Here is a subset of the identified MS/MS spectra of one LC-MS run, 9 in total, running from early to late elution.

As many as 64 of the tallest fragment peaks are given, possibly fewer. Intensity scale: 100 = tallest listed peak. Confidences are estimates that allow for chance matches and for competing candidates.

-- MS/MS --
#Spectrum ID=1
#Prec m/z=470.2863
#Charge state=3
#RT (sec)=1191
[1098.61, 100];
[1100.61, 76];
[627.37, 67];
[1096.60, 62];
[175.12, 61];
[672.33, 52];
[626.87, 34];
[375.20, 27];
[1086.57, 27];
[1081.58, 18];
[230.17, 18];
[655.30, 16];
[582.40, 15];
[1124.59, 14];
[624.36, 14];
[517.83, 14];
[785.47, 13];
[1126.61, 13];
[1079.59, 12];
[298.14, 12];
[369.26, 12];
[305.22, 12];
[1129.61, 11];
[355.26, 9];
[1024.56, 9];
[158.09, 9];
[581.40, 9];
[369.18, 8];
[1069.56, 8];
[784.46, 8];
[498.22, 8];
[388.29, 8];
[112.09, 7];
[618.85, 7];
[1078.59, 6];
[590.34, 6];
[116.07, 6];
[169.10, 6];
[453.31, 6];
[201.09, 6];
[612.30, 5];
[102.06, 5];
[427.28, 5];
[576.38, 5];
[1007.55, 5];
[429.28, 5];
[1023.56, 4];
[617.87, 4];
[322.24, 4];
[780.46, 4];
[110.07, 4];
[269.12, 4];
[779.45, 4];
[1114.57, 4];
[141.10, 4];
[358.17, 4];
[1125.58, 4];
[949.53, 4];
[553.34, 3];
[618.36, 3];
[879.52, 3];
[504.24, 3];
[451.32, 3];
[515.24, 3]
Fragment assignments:
y1: 175.12
y6: 672.33
y3: 375.20
y6-NH3: 655.30
b4²⁺: 517.83
int. PAE: 298.14
b1²⁺: 369.26
tag ion: 305.22
y1-NH3: 158.09
int. PAEA: 369.18
int. PAEAE: 498.22
imm R-NH3: 112.09
b3²⁺: 453.31
imm E: 102.06
b6²⁺: 617.87
y3-NH3: 358.17
y4: 504.24
Rank 1: [TMTpro]-K[TMTpro]PAEAER (prob. 99%)
Mods: a TMTpro tag on the N-terminus and a TMTpro tag on K1
Matched intensity: 28%
Order taken from the database: P2-A3, A5-E6

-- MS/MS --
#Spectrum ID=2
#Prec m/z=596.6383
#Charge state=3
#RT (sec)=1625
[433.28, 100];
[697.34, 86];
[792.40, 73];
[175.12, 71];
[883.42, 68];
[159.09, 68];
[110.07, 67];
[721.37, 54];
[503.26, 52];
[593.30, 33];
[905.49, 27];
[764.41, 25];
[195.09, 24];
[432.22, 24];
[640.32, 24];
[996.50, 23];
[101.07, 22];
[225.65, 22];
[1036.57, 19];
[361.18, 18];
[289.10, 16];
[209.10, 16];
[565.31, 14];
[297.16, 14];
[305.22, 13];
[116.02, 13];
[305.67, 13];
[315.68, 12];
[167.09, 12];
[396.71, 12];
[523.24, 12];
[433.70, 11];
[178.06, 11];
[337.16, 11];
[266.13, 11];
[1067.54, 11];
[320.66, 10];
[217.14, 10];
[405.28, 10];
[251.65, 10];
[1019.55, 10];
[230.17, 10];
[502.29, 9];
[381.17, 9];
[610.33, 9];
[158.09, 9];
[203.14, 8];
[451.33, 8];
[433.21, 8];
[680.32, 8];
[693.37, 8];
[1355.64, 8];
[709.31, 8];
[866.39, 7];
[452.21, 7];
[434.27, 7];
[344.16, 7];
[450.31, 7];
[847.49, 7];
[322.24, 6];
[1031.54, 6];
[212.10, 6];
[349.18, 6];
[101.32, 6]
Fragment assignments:
b1: 433.28
y7: 697.34
b4: 792.40
y1: 175.12
y8: 883.42
imm W: 159.09
imm H: 110.07
b3: 721.37
y5: 503.26
b2: 593.30
b5: 905.49
a4: 764.41
int. GH: 195.09
y4: 432.22
y6: 640.32
y9: 996.50
imm Q: 101.07
y3: 361.18
int. C[Carbamidomethyl]Q: 289.10
int. HA: 209.10
a2: 565.31
tag ion: 305.22
int. GH-CO: 167.09
y8-NH3²⁺: 433.70
int. GHAA: 337.16
int. GHA: 266.13
y10: 1067.54
y6²⁺: 320.66
a1: 405.28
int. WGH: 381.17
y1-NH3: 158.09
y8-H2O²⁺: 433.21
y7-NH3: 680.32
a3: 693.37
y12: 1355.64
y8-NH3: 866.39
int. WGHA: 452.21
y3-NH3: 344.16
y7²⁺: 349.18
Rank 1: [TMTpro]-QC[Carbamidomethyl]QALWGHAAADR (prob. 99%)
Mods: a TMTpro tag on the N-terminus and carbamidomethylation on C2
Matched intensity: 81%
Order taken from the database: A11-D12

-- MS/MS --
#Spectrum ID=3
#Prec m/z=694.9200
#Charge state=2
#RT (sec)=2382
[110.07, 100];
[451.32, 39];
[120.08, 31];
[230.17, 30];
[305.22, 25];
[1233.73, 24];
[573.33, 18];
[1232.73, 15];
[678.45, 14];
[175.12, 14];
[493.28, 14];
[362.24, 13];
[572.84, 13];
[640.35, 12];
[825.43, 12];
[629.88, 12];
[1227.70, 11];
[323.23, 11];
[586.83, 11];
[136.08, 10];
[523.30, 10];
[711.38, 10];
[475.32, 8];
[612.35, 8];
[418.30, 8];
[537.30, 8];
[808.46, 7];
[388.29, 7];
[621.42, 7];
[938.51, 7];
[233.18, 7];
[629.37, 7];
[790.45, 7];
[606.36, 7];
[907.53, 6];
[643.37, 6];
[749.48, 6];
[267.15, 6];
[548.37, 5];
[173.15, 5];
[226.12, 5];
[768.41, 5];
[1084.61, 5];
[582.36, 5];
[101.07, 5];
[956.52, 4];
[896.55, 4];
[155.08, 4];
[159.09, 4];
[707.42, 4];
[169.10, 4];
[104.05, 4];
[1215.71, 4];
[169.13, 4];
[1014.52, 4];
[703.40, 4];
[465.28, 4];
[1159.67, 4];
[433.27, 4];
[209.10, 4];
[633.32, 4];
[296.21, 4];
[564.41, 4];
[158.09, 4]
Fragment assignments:
y1: 451.32
imm F: 120.08
tag ion: 305.22
y4: 678.45
b2: 493.28
b1: 362.24
b3: 640.35
b6: 825.43
b4: 711.38
a3: 612.35
y3: 621.42
b7: 938.51
y5: 749.48
b5: 768.41
y6: 896.55
imm M: 104.05
a2: 465.28
y2: 564.41
Rank 1: [TMTpro]-GMFAGGLK[TMTpro] (prob. 99%)
Mods: a TMTpro tag on the N-terminus and a TMTpro tag on K8
Matched intensity: 33%
Order taken from the database: none

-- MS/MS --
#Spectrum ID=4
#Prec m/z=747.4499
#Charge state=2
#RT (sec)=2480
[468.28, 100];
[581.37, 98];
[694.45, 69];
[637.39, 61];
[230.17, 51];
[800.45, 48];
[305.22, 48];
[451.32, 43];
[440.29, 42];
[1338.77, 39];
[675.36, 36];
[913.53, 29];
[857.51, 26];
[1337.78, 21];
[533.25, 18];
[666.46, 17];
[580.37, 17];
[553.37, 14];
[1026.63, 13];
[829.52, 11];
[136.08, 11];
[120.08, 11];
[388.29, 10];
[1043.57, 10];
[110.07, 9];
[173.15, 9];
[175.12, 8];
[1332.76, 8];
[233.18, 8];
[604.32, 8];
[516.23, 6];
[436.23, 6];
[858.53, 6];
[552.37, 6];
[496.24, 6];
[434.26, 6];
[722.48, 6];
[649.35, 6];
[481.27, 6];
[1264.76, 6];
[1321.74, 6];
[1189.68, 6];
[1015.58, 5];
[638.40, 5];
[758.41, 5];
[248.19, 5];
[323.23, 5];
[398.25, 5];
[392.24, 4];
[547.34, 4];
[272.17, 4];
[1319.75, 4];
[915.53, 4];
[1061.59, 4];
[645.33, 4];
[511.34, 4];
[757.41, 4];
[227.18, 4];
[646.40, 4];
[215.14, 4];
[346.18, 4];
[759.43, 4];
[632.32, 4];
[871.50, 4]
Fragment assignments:
b1: 468.28
b2: 581.37
b3: 694.45
y3: 637.39
y4: 800.45
tag ion: 305.22
y1: 451.32
a1: 440.29
y5: 913.53
b4: 857.51
a3: 666.46
y2: 580.37
a2: 553.37
y6: 1026.63
a4: 829.52
imm Y: 136.08
b6: 1043.57
a6: 1015.58
int. LL: 227.18
Rank 1: [TMTpro]-YLLYGEK[TMTpro] (prob. 99%)
Mods: a TMTpro tag on the N-terminus and a TMTpro tag on K7
Matched intensity: 63%
Order taken from the database: none

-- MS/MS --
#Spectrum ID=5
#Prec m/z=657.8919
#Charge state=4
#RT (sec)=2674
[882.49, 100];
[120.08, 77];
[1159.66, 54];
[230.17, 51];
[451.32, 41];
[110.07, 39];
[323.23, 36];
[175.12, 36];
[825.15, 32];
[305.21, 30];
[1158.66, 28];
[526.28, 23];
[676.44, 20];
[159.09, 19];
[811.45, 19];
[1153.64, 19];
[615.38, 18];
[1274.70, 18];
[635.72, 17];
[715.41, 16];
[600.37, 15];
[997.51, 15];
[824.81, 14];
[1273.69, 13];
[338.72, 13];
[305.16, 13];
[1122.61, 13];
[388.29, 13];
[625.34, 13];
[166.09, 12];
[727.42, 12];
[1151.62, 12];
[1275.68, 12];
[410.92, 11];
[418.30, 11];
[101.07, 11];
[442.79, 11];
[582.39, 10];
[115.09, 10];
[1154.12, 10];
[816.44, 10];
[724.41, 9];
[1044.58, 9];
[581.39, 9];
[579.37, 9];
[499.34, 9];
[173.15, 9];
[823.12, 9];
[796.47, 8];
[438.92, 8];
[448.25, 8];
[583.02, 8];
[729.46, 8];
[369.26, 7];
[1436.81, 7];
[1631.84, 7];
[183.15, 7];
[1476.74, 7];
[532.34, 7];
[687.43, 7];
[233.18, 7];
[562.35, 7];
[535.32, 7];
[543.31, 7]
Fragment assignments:
y8: 882.49
imm F: 120.08
y1: 175.12
tag ion: 305.21
y4: 526.28
y7: 811.45
b9³⁺: 635.72
y10²⁺: 715.41
b5²⁺: 600.37
y9: 997.51
y2-NH3: 305.16
y5: 625.34
b2²⁺: 442.79
y12²⁺: 816.44
y6: 724.41
b3²⁺: 499.34
b7³⁺: 583.02
b1²⁺: 369.26
Rank 1: [TMTpro]-K[TMTpro]FISDK[TMTpro]DASVVGFFR (prob. 99%)
Mods: a TMTpro tag on the N-terminus, a TMTpro tag on K1 and a TMTpro tag on K6
Matched intensity: 38%
Order taken from the database: S4-D5, G12-F14

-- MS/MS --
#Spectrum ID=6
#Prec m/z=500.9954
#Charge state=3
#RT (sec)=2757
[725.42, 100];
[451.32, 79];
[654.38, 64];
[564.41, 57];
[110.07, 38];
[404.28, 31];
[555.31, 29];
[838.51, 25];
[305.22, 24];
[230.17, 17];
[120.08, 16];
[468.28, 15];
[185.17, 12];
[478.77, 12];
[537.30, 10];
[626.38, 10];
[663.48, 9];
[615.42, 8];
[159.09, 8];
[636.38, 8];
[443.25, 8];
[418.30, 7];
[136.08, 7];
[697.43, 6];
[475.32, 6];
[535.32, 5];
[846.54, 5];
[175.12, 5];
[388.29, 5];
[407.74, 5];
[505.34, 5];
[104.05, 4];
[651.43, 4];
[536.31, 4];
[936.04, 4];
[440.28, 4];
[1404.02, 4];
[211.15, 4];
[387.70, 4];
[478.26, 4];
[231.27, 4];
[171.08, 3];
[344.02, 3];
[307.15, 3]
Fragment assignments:
b4: 725.42
y1: 451.32
b3: 654.38
y2: 564.41
b2: 555.31
b5: 838.51
tag ion: 305.22
b1: 468.28
b2-H2O: 537.30
a3: 626.38
y3: 663.48
b3-H2O: 636.38
imm Y: 136.08
a1: 440.28
Rank 1: [TMTpro]-YSVALVLK[TMTpro] (prob. 99%)
Mods: a TMTpro tag on the N-terminus and a TMTpro tag on K8
Matched intensity: 64%
Order taken from the database: none

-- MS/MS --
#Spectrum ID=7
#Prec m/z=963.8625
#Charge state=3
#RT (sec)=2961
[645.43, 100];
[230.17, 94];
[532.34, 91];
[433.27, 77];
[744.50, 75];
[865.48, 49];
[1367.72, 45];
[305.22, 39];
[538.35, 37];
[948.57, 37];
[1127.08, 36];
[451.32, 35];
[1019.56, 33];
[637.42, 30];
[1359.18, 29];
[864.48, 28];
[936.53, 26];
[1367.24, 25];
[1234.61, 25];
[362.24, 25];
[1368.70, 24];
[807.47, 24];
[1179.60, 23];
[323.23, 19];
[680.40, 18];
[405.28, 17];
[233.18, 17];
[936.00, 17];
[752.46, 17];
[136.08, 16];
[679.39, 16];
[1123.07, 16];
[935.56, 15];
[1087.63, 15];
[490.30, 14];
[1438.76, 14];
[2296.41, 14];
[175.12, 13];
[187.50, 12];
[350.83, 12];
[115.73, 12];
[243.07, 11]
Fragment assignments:
b4: 645.43
b3: 532.34
b2: 433.27
b5: 744.50
tag ion: 305.22
y2: 538.35
y6: 948.57
b18²⁺: 1127.08
y1: 451.32
b7: 1019.56
y3: 637.42
b1: 362.24
y18²⁺: 1179.60
a2: 405.28
y14²⁺: 936.00
y4: 752.46
y17²⁺: 1123.07
y7-NH3: 1087.63
Rank 1: [TMTpro]-GAVLVC[Carbamidomethyl]DMSSNFLSRPVDVSK[TMTpro] (prob. 99%)
Mods: a TMTpro tag on the N-terminus, carbamidomethylation on C6 and a TMTpro tag on K21
Matched intensity: 55%
Order taken from the database: C6-D7, M8-R15, P16-V17

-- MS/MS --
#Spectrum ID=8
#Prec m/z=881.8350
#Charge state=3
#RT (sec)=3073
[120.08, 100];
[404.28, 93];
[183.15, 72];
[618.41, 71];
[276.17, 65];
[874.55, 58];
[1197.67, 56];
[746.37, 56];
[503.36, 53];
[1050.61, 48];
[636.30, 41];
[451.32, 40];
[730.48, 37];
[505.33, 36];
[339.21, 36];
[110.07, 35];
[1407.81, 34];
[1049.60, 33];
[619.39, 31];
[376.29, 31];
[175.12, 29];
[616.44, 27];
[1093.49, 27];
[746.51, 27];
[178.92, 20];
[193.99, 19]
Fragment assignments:
imm F: 120.08
b1: 404.28
b3: 618.41
y2: 276.17
b5: 874.55
y11: 1197.67
y7: 746.37
b2: 505.33
int. PIQ: 339.21
y13: 1407.81
a1: 376.29
y1: 175.12
Rank 1: [TMTpro]-VTIQQFQSPLPIQIPSSQATR (prob. 90%)
Mods: a TMTpro tag on the N-terminus
Matched intensity: 57%
Order taken from the database: F6-S8, P9-L10, P11-I14, P15-A19

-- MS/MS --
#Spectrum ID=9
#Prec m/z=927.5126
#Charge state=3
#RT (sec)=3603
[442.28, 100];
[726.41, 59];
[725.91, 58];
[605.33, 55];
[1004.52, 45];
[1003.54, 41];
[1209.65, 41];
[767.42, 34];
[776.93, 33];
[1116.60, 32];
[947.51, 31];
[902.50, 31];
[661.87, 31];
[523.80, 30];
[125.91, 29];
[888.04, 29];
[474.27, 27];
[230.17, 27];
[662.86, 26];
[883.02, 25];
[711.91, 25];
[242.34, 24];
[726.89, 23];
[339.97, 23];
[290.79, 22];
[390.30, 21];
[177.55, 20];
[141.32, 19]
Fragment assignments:
y4: 442.28
b9²⁺+i: 726.41
b9²⁺: 725.91
b7²⁺: 605.33
y9: 1003.54
b7: 1209.65
b10-H2O²⁺: 767.42
y10: 1116.60
b5: 947.51
y8: 902.50
b8²⁺: 661.87
b6²⁺: 523.80
b5²⁺: 474.27
Rank 1: [TMTpro]-ERDLEVYLQTLLTTFPDVAPR (prob. 90%)
Mods: a TMTpro tag on the N-terminus
Matched intensity: 59%
Order taken from the database: E1-E5, T10-L11, T14-D17, V18-R21

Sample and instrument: Sample source (organism): Mus musculus. Chronic restraint stress was used to model depression in mice, and proteins of the medial prefrontal cortex were compared between stressed and control mice by TMT-labelled quantitative proteomics. Differential proteins were analysed for functional enrichment, pointing to synaptic function, autophagy and Wnt2b/beta-catenin signalling. Medial prefrontal cortex lysed in SDS buffer with protease inhibitors, reduced with DTT, alkylated with iodoacetamide, acetone precipitated, digested, TMT labelled; LC-MS/MS on Orbitrap Fusion Lumos. Enzyme: trypsin. The instrument used was Orbitrap Fusion Lumos.